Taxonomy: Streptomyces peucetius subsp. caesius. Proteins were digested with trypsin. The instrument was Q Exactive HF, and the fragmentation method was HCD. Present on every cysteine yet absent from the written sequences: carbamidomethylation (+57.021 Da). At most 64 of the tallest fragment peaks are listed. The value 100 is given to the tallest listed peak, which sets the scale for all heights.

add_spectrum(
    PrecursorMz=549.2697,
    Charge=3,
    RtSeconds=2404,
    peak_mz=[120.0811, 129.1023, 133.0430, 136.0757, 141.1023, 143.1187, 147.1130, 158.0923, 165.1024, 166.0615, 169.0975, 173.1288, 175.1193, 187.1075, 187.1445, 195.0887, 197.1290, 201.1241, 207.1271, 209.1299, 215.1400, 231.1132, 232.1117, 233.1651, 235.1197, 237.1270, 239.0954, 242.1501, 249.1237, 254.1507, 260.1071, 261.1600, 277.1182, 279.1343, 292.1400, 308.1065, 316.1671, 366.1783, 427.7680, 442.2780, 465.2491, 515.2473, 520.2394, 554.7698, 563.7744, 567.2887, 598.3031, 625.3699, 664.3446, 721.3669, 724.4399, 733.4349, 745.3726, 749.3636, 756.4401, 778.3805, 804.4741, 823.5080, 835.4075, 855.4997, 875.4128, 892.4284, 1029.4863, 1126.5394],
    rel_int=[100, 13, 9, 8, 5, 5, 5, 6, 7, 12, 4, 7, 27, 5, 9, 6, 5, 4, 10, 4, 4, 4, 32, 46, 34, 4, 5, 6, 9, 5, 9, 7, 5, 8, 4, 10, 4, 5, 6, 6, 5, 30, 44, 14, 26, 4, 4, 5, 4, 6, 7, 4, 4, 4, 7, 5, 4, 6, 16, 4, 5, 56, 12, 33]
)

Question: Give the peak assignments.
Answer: 175.1193 (y1 +R), 567.2887 (y5), 664.3446 (y6 +P), 721.3669 (y7 +G), 778.3805 (y8 +G), 835.4075 (y9 +G), 892.4284 (y10 +G), 1029.4863 (y11 +H), 515.2473 (y11 2+), 1126.5394 (y12 +P), 563.7744 (y12 2+), 261.1600 (b2 +LF), 158.0923 (y1-NH3), 554.7698 (y12-H2O 2+), 233.1651 (a2), 195.0887 (internal-HG), 197.1290 (internal-VP), 232.1117 (internal-CV-CO), 235.1197 (internal-PH), 260.1071 (internal-CV), 292.1400 (internal-PHG), 308.1065 (internal-FC), 120.0811 (imm F), 133.0430 (imm C(cam))

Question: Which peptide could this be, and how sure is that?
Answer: LFCVPHGGGGPSSFAR
Posterior probability: 0.99
Alternative assignments: none found
Probably co-isolated: AGIVSQVPLGR (2+), giving 242.1501 (b3), 442.2780 (y4), 756.4401 (y7), 855.4997 (y8)